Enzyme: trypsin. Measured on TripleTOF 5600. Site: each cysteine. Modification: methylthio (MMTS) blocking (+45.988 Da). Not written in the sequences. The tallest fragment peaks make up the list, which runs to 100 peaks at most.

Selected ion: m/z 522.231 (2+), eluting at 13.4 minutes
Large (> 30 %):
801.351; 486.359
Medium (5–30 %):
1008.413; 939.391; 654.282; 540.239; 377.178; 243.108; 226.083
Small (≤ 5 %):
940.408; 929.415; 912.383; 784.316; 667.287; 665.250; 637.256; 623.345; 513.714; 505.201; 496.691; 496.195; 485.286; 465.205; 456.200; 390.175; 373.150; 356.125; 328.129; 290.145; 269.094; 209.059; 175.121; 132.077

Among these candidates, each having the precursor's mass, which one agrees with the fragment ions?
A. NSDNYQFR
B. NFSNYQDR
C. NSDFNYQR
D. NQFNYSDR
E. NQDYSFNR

Choose D, NQFNYSDR.

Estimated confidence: almost certain
Fragment matches: 175.12: y(1), 290.15: y(2), 377.18: y(3), 540.24: y(4), 654.28: y(5), 801.35: y(6), 929.42: y(7), 465.21: y(7) 2+, 243.11: b(2), 390.18: b(3), 667.29: b(5), 637.26: y(5)-NH3, 784.32: y(6)-NH3, 912.38: y(7)-NH3, 456.20: y(7)-H2O 2+, 226.08: b(2)-NH3, 373.15: b(3)-NH3, 513.71: precursor-NH3 2+